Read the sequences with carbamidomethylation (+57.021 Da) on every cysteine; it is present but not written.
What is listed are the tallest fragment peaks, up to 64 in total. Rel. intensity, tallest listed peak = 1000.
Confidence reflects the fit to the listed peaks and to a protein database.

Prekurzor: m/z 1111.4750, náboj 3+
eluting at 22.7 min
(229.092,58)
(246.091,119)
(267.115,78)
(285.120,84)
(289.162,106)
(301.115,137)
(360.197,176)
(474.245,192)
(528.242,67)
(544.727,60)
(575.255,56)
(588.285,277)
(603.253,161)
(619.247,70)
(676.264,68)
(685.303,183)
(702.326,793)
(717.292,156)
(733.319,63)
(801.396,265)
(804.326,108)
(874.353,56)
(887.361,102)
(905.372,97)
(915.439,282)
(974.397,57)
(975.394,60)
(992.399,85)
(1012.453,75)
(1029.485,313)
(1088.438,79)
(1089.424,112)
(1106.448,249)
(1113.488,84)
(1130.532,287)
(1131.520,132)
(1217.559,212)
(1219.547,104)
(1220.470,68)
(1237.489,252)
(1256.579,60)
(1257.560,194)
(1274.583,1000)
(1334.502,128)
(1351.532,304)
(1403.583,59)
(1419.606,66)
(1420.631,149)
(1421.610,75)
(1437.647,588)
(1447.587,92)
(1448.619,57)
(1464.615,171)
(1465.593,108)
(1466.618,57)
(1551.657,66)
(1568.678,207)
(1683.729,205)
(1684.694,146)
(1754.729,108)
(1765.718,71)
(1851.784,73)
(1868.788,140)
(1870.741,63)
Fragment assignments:
229.092 → internal NN
246.091 → internal NM
285.120 → b3-H2O
289.162 → y2
301.115 → internal NAD
360.197 → y3
474.245 → y4
544.727 → b10-H2O^2+
575.255 → a5
588.285 → y5
603.253 → b5
619.247 → b11^2+
676.264 → b12^2+
685.303 → y6-NH3
702.326 → y6
717.292 → b6
801.396 → y7
804.326 → b7
874.353 → b16-NH3^2+
887.361 → b8-H2O
905.372 → b8
915.439 → y8
974.397 → b9-H2O
975.394 → b9-H2O isotope
992.399 → b9
1012.453 → y9-NH3
1029.485 → y9
1088.438 → b10-H2O
1089.424 → b10-NH3
1106.448 → b10
1130.532 → y10
1217.559 → y11
1220.470 → b11-NH3
1237.489 → b11
1256.579 → y12-H2O
1257.560 → y12-NH3
1274.583 → y12
1334.502 → b12-NH3
1351.532 → b12
1420.631 → y13-NH3
1437.647 → y13
1447.587 → b13-NH3
1464.615 → b13
1551.657 → y14-NH3
1568.678 → y14
1868.788 → y17
Candidate sequences:
  NSTYHNSTSNMNINADMYGSTNNVNNNANR, 99%
Elemental formula: C131H202N46O53S2; Calculated mass: 3331.3967 Da; Backbone bonds with an ion: 22 of 29; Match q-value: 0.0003; From protein: Ubiquitin-like protein, putative (PF3D7_0922100, Q8I2T2); Measured neutral mass: 3331.403 Da

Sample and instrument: Source species: Plasmodium falciparum 3D7. Conditions of this sample: material: asexual blood-stage parasites (saponin-isolated); genotype: PfCullin-2-cDDHA knock-in (HA-tagged); treatment: bait PfCullin-2-HA; extract: anti-HA immunoprecipitate. Cleaved with trypsin. Recorded with HCD fragmentation (instrument: Q Exactive HF).